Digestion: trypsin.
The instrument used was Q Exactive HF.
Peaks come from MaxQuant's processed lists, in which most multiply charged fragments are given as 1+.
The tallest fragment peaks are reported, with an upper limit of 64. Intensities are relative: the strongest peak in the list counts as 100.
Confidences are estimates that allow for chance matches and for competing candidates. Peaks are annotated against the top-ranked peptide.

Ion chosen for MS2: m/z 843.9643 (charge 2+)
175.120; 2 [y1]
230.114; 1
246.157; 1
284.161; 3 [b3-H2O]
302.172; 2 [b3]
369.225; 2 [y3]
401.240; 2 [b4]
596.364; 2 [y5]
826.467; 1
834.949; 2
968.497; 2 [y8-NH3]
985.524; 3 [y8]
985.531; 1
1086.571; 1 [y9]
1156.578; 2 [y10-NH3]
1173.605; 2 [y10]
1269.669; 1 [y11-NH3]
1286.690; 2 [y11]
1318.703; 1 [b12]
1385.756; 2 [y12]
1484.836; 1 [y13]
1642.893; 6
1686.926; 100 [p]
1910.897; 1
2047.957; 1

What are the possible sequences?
{"TTVVLSTPYEARPPR": 0.99}

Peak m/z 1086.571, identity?
Identity of m/z 1086.571: y9 - the last 9 residues (TPYEARPPR), charge 1+.